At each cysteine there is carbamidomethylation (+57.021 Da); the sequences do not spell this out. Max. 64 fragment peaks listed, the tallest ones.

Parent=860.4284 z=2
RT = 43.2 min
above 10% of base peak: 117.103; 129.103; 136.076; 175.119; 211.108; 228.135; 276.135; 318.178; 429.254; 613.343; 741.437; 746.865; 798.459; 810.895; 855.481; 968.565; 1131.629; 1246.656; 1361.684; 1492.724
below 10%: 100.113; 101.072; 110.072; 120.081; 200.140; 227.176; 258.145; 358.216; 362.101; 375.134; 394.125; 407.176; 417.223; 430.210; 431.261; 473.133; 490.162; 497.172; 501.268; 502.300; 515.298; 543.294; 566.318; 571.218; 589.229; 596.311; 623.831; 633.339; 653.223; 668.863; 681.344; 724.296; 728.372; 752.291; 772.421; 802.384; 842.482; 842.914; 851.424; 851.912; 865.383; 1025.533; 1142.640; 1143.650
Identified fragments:
y1: 175.119
y3: 417.223
y5: 613.343
y6: 741.437
y7: 798.459
y8: 855.481
y9: 968.565
y10: 1131.629
y10^2: 566.318
y11: 1246.656
y11^2: 623.831
y12: 1361.684
y12^2: 681.344
y13: 1492.724
y13^2: 746.865
y14^2: 810.895
b2: 228.135
b5: 589.229
b6: 752.291
b7: 865.383
y5-NH3: 596.311
y14-NH3^2: 802.384
b2-NH3: 211.108
b5-H2O: 571.218
a2: 200.140
a6: 724.296
precursor-H2O^2: 851.424
precursor-NH3^2: 851.912
internal MDD: 362.101
internal QMD: 375.134
internal DDY: 394.125
internal QMDD: 490.162
immonium Q: 101.072
immonium Y: 136.076
Assignment: VQMDDYLGGKPVQNR (prob. 99%)
Modified residues: none
Monoisotopic mass: 1718.8410 Da
Explained intensity: 72%
Protein match: Scinderin (SCIN, Q9Y6U3)
Organism: Homo sapiens
Residues the ladder does not order: P11-V12, Q13-N14

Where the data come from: The sample derives from Homo sapiens. Fragmentation type: HCD.